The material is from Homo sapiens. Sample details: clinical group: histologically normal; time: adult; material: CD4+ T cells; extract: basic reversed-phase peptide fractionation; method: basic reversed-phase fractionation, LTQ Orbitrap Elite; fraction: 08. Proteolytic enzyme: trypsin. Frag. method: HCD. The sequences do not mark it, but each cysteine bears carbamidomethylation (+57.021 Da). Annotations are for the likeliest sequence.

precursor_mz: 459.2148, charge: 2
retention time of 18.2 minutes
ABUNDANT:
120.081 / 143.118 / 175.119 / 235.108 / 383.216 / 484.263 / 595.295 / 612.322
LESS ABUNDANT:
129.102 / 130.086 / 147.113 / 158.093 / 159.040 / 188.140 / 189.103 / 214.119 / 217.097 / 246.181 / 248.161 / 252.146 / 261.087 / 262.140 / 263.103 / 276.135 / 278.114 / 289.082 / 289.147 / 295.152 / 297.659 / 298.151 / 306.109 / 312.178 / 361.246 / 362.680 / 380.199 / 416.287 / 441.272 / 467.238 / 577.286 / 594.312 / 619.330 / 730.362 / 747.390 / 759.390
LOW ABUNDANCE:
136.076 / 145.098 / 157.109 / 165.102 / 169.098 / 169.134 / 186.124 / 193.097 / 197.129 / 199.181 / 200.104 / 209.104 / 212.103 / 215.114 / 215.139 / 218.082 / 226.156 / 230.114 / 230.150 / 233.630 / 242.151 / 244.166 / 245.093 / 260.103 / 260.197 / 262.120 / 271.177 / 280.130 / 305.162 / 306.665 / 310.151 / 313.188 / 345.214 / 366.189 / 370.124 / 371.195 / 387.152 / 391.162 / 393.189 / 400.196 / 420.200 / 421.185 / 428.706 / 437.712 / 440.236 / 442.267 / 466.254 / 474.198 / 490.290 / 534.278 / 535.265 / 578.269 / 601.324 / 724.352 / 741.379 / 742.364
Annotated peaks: 175.119: y1 +R, 312.178: y2 +H, 383.216: y3 +A, 484.263: y4 +T, 612.322: y5 +Q, 306.665: y5++, 759.390: y6 +F, 380.199: y6++, 159.040: b1 +(+43.01)-N(+0.98), 306.109: b2 +F, 157.109: y1-H2O, 158.093: y1-NH3, 295.152: y2-NH3, 366.189: y3-NH3, 466.254: y4-H2O, 467.238: y4-NH3, 233.630: y4-H2O++, 594.312: y5-H2O, 595.295: y5-NH3, 297.659: y5-H2O++, 298.151: y5-NH3++, 741.379: y6-H2O, 742.364: y6-NH3, 371.195: y6-H2O++, 289.082: b2-NH3, 278.114: a2, 209.104: int. AH, 212.103: int. QT-H2O, 230.114: int. QT, 276.135: int. FQ, 310.151: int. TAH, 120.081: imm. F
Best match: (+43.01)-N(+0.98)FQTAHR
How sure: confident
Not ruled out: none
Mods: carbamylation on the N-terminus and deamidation on N1
Formula: C38H56N14O13
Precursor mass error: -0.1 ppm
Matched intensity: 56%
Bond coverage: 6 of 6
Organism: Homo sapiens
Measured neutral mass: 916.415 Da